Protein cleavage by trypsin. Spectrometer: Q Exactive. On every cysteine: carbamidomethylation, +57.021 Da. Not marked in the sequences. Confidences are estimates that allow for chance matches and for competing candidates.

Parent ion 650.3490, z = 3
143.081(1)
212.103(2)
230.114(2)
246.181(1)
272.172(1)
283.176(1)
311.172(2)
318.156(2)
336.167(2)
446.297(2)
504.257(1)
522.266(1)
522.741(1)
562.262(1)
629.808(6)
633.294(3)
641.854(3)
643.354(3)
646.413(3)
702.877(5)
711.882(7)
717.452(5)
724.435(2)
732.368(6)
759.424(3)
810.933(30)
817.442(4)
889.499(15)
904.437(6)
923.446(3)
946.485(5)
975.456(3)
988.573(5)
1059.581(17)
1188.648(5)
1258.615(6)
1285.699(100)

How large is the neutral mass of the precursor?
Applying (m/z − 1.00728) × 3 yields 1948.025 Da.

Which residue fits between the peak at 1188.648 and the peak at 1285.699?
It works out to 97.051, which fits proline (P) (residue mass 97.053).

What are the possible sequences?
[+43.0058]-VSVPTHPEAVGDASLTVVK
Confidence: highly likely

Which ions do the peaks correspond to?
143.081 is b1, 212.103 is b2-H2O, 230.114 is b2, 246.181 is y2, 311.172 is b3-H2O, 318.156 is int. PTH-H2O, 336.167 is int. PTH, 446.297 is y4, 562.262 is int. PTHPE, 633.294 is int. PTHPEA, 643.354 is y13^2+, 646.413 is y6, 702.877 is y14-H2O^2+, 711.882 is y14^2+, 717.452 is y7, 810.933 is y16^2+, 889.499 is y9, 988.573 is y10, 1188.648 is y12, 1285.699 is y13

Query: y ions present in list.
y2, y4, y6, y7, y9, y10, y12, y13, y14 and y16.

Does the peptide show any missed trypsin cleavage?
Missed sites: 0.

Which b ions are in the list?
b1 and b2.

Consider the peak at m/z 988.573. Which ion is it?
m/z 988.573 corresponds to y10, i.e. the last 10 residues (VGDASLTVVK), charge 1+.